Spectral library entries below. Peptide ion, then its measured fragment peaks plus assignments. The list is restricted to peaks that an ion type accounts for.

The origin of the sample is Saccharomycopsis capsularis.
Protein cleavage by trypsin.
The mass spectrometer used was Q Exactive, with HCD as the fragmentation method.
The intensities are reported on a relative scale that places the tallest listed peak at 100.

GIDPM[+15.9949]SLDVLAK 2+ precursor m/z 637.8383
mz=129.102 int=29 y1-H2O
mz=130.087 int=15 y1-NH3
mz=143.117 int=72 a2
mz=147.112 int=27 y1
mz=153.103 int=12 b2-H2O
mz=171.112 int=41 b2
mz=201.123 int=7 y2-NH3
mz=218.150 int=25 y2
mz=286.139 int=10 b3
mz=331.233 int=13 y3
mz=430.303 int=14 y4
mz=463.271 int=17 y9-CH4SO^2+
mz=495.268 int=100 y9^2+
mz=545.336 int=19 y5
mz=552.785 int=8 y10^2+
mz=560.238 int=14 int. PM[+15.9949]SLD
mz=658.410 int=7 y6
mz=745.442 int=33 y7
mz=828.474 int=10 y8-CH4SO
mz=892.474 int=13 y8
mz=925.531 int=10 y9-CH4SO
mz=989.524 int=18 y9
Estimated confidence: 0.99